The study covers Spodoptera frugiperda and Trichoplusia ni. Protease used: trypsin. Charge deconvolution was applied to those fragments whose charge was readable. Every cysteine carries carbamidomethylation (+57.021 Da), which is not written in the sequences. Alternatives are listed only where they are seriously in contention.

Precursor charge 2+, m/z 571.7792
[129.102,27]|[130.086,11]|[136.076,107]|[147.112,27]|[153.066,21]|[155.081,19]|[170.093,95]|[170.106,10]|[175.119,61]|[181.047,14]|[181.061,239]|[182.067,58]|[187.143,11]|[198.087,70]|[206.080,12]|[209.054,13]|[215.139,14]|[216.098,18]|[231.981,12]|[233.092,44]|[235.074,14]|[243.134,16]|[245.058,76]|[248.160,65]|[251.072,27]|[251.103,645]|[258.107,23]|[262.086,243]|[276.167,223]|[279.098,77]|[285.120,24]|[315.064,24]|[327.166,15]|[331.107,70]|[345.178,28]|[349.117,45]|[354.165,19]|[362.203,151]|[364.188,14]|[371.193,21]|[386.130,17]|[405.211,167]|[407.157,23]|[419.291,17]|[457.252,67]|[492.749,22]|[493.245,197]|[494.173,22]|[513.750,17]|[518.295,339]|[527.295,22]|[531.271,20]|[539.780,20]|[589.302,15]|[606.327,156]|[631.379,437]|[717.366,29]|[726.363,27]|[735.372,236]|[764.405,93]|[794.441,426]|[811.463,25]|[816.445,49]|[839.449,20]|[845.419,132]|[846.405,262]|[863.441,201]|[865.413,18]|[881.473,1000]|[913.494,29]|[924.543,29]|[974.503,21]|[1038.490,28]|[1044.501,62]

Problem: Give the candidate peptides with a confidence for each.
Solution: NM(+15.99)SYLLETR
ID confidence: very strong

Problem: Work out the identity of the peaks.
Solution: 175.119 = y1, 276.167 = y2, 405.211 = y3, 518.295 = y4, 631.379 = y5, 794.441 = y6, 881.473 = y7, 262.086 = b2, 349.117 = b3, 198.087 = b2-CH4SO, 245.058 = b2-NH3, 285.120 = b3-CH4SO, 331.107 = b3-H2O, 494.173 = b4-H2O, 539.780 = p-CH4SO²⁺, 215.139 = internal-LE-CO, 233.092 = internal-SY-H2O, 235.074 = internal-M(+15.99)S, 243.134 = internal-LE, 251.103 = internal-SY, 364.188 = internal-SYL, 136.076 = Imm-Y

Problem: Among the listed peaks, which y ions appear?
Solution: y1, y2, y3, y4, y5, y6 and y7.

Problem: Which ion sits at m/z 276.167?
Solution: The peak at m/z 276.167 is assigned to y2, which represents the last 2 residues (TR), charge 1+.